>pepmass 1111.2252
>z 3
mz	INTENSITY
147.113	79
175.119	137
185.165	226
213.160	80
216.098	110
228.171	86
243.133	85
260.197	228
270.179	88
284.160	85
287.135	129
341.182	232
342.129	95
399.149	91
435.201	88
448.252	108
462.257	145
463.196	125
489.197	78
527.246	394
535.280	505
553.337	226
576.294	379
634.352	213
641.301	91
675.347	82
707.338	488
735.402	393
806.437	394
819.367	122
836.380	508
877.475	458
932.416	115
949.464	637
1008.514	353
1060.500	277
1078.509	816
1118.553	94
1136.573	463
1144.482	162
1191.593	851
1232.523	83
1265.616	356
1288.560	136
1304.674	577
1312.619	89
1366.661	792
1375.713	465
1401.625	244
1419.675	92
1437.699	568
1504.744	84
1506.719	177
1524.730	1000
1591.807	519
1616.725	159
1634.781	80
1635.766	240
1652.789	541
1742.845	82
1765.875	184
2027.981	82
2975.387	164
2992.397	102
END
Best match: IVKPN(deam)GEKPDEFESGISQALLELEMNSDLK (confidence 80%) / IVKPNGEKPDEFESGISQ(deam)ALLELEMNSDLK (confidence 5%)
The site of the modification is ambiguous.
Precursor neutral mass: 3330.654 Da
Explained peaks under the best match:
147.113: y1
260.197: y2
462.257: y4
576.294: y5
707.338: y6
836.380: y7
949.464: y8
1078.509: y9
1191.593: y10
1304.674: y11
1375.713: y12
213.160: b2
553.337: b5
2027.981: b19
1060.500: y9-H2O
185.165: a2
287.135: int SQA
341.182: int KPN(deam)
342.129: int PDE
399.149: int PN(deam)GE
489.197: int PDEF
527.246: int PN(deam)GEK

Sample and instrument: Material from Cricetulus griseus was analysed. Recorded for this sample: strain: CHO cells; material: cells; extract: membrane fraction. The digesting enzyme was trypsin. The measurements were made on Q Exactive HF. Where isotope peaks gave a fragment's charge, it was converted to its singly charged m/z.